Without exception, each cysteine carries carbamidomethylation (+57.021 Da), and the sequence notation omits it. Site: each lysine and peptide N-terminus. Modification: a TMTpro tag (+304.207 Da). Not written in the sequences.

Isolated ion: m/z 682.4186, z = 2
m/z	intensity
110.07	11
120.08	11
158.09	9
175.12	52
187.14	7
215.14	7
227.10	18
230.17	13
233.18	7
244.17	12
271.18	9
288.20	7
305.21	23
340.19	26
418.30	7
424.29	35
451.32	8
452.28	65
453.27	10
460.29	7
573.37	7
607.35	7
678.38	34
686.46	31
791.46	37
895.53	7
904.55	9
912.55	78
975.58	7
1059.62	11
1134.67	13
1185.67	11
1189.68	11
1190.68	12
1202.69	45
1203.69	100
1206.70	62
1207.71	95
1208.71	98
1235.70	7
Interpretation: FPEILATLR, probability 0.99
PTMs: only the fixed ones; Precursor error: +2.2 ppm; Backbone bonds with an ion: 7 of 8; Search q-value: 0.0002; Source protein: Protein HIRA (HIRA, P54198); Protein positions: 163-171; Taxon: Homo sapiens; Neutral mass: 1362.823 Da; Residues whose order the peaks leave open: P2-E3
Fragment annotation: 120.08: F immonium | 158.09: y1-NH3 | 175.12: y1 | 271.18: y2-NH3 | 288.20: y2 | 305.21: intact tag | 340.19: PEI internal | 424.29: a1 | 452.28: b1 | 453.27: PEIL internal | 460.29: y4 | 573.37: y5 | 678.38: b3 | 686.46: y6 | 791.46: b4 | 895.53: y8-NH3 | 904.55: b5 | 912.55: y8 | 975.58: b6

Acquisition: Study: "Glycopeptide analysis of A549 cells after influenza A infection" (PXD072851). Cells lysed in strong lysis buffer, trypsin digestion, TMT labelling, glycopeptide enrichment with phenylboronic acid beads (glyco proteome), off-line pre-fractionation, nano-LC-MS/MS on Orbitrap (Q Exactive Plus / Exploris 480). Sample conditions: organism: Homo sapiens; influenza A virus; strain: A549; material: cells; fraction: F14. Digestion: trypsin. MS2 fragmentation method: HCD.